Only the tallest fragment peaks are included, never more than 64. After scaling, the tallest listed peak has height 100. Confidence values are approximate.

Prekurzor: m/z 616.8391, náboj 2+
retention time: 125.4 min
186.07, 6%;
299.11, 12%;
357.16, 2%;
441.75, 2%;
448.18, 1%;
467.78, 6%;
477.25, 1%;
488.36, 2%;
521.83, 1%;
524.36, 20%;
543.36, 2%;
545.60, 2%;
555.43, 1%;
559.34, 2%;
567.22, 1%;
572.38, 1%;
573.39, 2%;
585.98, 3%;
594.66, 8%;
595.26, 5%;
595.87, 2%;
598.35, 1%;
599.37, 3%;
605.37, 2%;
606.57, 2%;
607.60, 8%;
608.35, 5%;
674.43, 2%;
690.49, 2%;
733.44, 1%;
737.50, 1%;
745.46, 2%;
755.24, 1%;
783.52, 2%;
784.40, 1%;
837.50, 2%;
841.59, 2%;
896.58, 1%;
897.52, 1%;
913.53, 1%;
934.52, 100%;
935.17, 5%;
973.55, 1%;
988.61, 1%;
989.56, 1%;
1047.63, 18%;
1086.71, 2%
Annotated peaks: y8 934.52, y9^2 524.36, y9 1047.63, b3 299.11, prec-H2O^2 607.60, y8^2 467.78, b2 186.07, b6 674.43, y7 837.50, y5 559.34, b5 543.36, y4 488.36, b7 745.46, b9 973.55
Sequence: (cam)-GALPFMADLIK
Chance of being right: 0.70

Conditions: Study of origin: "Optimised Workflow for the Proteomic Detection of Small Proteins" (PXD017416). Material from Bacillus subtilis subsp. subtilis str. 168 was analysed. Sample conditions: strain: 168 trp+; material: cells; extract: Lys-C digest; method: LTQ Orbitrap Elite, CID. The method of fragmentation was CID. MS2 resolution: low (0.5 m/z tolerance).